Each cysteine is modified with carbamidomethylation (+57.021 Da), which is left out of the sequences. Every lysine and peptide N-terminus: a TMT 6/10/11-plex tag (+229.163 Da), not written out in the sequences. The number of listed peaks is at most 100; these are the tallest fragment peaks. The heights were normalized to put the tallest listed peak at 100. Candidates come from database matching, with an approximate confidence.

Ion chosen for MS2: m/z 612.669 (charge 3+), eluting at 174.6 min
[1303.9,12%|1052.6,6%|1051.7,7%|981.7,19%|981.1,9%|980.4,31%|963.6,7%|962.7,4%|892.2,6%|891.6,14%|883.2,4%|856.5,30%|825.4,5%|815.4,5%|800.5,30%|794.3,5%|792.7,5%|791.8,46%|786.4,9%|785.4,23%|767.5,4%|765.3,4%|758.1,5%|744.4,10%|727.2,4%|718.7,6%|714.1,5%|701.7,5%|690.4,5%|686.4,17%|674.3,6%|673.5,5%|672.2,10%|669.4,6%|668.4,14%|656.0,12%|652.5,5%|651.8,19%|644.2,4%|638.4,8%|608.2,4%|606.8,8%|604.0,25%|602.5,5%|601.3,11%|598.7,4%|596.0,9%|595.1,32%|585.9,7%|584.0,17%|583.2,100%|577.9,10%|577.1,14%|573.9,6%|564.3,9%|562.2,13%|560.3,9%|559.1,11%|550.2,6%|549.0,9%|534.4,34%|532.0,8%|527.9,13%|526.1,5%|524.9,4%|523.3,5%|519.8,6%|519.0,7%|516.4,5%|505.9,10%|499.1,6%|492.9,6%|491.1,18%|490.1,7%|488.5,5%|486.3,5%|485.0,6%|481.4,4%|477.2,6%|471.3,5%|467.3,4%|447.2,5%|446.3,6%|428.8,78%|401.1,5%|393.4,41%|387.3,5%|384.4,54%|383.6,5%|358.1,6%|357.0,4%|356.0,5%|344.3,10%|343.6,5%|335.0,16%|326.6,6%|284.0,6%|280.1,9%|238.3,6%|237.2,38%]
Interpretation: AANVTVAPYWPSLFA
Conf.: probable
PTMs: only the fixed ones | Elemental formula: C86[13C]4H131N18[15N]O22 | Monoisotopic mass: 1834.9821 Da | Matched intensity: 37% | Backbone bonds with an ion: 7 of 14 | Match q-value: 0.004 | Order not fixed by the main ion series: A1-N3, V4-T5, P8-Y9, P11-L13, F14-A15
Fragment assignments:
428.8  b(7)++
791.8  b(13)-H2O++
393.4  b(6)++
237.2  y(2)
534.4  y(5)
980.4  y(8)
856.5  b(7)
800.5  b(13)++
785.4  b(6)
651.8  b(10)++
686.4  b(5)
668.4  b(5)-H2O
559.1  b(9)++
344.3  a(2)
786.4  b(6) isotope
606.8  prec-H2O+++
486.3  b(3)

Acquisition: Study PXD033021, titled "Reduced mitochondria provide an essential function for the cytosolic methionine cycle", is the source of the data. The analysed material came from Paratrimastix pyriformis. Conditions of this sample: material: cells; tmt channels: differential centrifugation subcellular fractions (LOPIT). The protein sample was treated with trypsin for digestion. MS2 spectra: CID, acquired on Orbitrap Fusion. Fragment m/z values are accurate only to about 0.5.